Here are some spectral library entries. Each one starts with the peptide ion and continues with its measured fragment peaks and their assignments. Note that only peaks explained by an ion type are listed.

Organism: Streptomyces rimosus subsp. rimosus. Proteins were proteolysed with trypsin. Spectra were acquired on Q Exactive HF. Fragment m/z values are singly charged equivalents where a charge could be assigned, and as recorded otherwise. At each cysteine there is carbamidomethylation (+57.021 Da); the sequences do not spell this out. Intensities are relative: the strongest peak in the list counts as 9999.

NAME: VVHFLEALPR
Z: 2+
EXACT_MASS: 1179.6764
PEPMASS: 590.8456
# Mass | relative abundance | Annotation
86.097 | 6373 | imm L/I
110.072 | 9469 | imm H
112.087 | 808 | imm R-NH3
120.081 | 1732 | imm F
171.150 | 1586 | a_2
175.119 | 6370 | y_1
255.146 | 1059 | y_2-NH3
272.173 | 1542 | y_2
336.204 | 3650 | b_3
456.295 | 1720 | y_4
585.336 | 1481 | y_5
698.421 | 4335 | y_6
845.490 | 8415 | y_7
982.550 | 9999 | y_8
P(correct): 99%

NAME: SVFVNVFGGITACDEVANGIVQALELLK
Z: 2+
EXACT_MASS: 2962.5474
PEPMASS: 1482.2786
# Mass | relative abundance | Annotation
214.119 | 1318 | internal-VN
219.150 | 757 | internal-VF-CO
247.145 | 953 | internal-VF
260.197 | 779 | y_2
313.188 | 850 | internal-VNV
316.166 | 781 | b_3-H2O
334.177 | 4560 | b_3
361.188 | 3806 | internal-FVN
373.281 | 1128 | y_3
415.235 | 1293 | b_4-H2O
433.247 | 1589 | b_4
460.257 | 1977 | internal-VFVN
502.325 | 1442 | y_4
529.279 | 2527 | b_5-H2O
530.264 | 2541 | b_5-NH3
547.289 | 2558 | b_5
615.411 | 1660 | y_5
618.361 | 461 | a_6
628.347 | 2275 | b_6-H2O
629.332 | 2184 | b_6-NH3
646.357 | 3801 | b_6
686.447 | 2192 | y_6
775.408 | 1008 | b_7-H2O
793.423 | 679 | b_7
797.483 | 831 | y_7-NH3
814.505 | 3015 | y_7
889.464 | 638 | b_9-H2O
890.448 | 839 | b_9-NH3
907.470 | 1365 | b_9
913.574 | 2942 | y_8
1020.547 | 696 | b_10
1083.681 | 3095 | y_10
1197.728 | 2978 | y_11
1268.764 | 5165 | y_12
1367.848 | 1127 | y_13
1496.872 | 955 | y_14
1611.905 | 1324 | y_15
1771.923 | 4938 | y_16
1842.979 | 9516 | y_17
1927.005 | 892 | y_18-NH3
1944.012 | 9999 | y_18
2057.088 | 940 | y_19
2114.107 | 1885 | y_20
2154.097 | 474 | y_21-NH3
2171.142 | 8783 | y_21
2318.193 | 8598 | y_22
P(correct): 99%